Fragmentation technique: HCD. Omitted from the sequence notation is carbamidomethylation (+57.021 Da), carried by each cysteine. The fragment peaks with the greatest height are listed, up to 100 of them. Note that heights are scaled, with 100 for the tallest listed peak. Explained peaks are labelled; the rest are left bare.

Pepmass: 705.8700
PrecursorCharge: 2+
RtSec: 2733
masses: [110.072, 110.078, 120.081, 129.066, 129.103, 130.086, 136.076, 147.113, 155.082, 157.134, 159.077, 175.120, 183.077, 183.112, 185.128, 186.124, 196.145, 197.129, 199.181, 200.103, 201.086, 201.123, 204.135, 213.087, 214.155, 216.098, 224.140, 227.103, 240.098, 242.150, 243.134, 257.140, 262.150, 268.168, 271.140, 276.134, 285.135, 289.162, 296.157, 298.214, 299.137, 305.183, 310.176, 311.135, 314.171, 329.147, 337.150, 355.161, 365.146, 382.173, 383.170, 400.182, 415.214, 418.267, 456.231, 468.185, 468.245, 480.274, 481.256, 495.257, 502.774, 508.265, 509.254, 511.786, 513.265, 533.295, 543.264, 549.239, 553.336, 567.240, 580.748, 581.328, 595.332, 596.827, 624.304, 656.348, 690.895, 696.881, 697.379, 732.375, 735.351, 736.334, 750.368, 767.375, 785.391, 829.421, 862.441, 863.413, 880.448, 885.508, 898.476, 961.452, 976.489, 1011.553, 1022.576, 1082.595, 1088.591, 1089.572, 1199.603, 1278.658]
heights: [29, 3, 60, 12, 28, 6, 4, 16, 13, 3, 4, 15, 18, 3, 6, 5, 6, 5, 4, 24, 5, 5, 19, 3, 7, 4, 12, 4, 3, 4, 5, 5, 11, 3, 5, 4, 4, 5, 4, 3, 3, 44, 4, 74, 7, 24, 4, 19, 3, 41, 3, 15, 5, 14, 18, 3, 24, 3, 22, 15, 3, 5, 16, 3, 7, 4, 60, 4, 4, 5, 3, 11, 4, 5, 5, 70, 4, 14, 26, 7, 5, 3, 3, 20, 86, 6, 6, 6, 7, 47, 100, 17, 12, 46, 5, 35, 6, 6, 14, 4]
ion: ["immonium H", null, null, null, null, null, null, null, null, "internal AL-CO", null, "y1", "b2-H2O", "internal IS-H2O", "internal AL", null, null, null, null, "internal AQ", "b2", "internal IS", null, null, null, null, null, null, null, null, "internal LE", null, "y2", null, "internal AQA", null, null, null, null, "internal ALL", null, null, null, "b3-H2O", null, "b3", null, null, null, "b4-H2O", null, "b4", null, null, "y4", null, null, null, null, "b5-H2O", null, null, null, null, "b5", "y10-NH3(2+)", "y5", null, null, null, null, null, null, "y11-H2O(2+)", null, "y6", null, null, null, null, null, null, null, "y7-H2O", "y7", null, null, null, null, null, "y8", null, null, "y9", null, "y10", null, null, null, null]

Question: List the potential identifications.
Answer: {"EAQALLEISGHSR": "99%"}

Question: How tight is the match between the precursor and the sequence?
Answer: Theoretical m/z = 705.8704, thus error = -0.6 ppm.